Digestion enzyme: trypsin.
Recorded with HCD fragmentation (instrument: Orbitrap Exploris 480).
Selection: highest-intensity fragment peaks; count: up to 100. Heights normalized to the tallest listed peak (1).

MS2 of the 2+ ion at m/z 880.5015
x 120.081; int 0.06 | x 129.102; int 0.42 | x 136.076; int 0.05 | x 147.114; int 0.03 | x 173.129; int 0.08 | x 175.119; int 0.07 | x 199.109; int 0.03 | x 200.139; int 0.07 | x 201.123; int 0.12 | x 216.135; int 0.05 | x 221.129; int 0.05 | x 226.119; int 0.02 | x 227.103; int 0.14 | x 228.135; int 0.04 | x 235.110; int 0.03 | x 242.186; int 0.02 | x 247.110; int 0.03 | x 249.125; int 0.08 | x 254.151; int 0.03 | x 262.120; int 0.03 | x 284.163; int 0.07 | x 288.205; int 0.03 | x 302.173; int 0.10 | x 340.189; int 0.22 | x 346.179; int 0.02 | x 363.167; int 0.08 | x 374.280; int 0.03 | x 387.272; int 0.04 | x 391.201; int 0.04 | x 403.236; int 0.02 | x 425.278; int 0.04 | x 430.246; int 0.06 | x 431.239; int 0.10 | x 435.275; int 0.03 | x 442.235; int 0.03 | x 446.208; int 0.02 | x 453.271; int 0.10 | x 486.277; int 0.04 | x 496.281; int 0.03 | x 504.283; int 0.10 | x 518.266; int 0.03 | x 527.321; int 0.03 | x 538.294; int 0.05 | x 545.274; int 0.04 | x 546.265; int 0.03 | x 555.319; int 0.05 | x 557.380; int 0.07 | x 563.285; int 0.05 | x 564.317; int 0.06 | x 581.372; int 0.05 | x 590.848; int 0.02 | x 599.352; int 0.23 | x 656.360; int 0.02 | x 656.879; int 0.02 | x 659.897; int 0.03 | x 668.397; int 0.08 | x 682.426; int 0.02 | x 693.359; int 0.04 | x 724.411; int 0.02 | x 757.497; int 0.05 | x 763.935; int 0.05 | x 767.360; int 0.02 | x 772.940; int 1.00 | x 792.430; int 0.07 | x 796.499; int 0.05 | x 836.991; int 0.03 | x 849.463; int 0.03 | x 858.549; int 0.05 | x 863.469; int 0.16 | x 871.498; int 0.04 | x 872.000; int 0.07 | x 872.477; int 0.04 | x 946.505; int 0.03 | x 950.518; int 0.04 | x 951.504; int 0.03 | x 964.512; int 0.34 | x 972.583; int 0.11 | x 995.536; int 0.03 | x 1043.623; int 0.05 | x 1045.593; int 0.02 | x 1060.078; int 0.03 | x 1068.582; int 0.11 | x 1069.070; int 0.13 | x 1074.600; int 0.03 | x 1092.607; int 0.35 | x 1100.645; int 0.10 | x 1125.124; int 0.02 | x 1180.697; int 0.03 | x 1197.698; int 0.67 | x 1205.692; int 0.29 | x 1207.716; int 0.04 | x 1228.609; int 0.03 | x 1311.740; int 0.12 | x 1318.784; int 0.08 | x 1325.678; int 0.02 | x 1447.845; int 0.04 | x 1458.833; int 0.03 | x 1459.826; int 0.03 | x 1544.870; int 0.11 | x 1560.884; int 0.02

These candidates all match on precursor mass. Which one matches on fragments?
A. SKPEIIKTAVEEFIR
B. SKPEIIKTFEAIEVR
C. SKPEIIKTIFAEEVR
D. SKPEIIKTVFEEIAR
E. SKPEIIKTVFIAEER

The answer is A, SKPEIIKTAVEEFIR.

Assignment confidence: 99%
Peak assignments: y13++ = 772.940, y9+ = 1092.607, y8+ = 964.512, y10+ = 1205.692, int. PEI = 340.189, y7+ = 863.469, int. PE = 227.103, y13+ = 1544.870, int. PEII = 453.271, y11+ = 1318.784, b6+ = 668.397, y1+ = 175.119, y6+ = 792.430, precursor-NH3++ = 872.000, y4+ = 564.317, F immonium = 120.081, b5+ = 555.319, y13-H2O++ = 763.935, int. PEIIK = 581.372, b2+ = 216.135, b5-NH3+ = 538.294, b7+ = 796.499, y5+ = 693.359, precursor-H2O++ = 871.498, b2-NH3+ = 199.109, y14++ = 836.991, y11++ = 659.897, y3+ = 435.275, y9-H2O+ = 1074.600, b4+ = 442.235, a5+ = 527.321, y2+ = 288.205, y8-H2O+ = 946.505, y12++ = 724.411, int. IK = 242.186
Further peaks fit a co-eluting peptide: TVTFNPGANTTVGIVIR (2+), giving b2+ = 201.123, b3+ = 302.173, y3+ = 387.272, y5+ = 557.380, b5+ = 563.285, y7+ = 757.497, y8+ = 858.549, y9+ = 972.583, y10+ = 1043.623, y11+ = 1100.645, y12+ = 1197.698, y13+ = 1311.740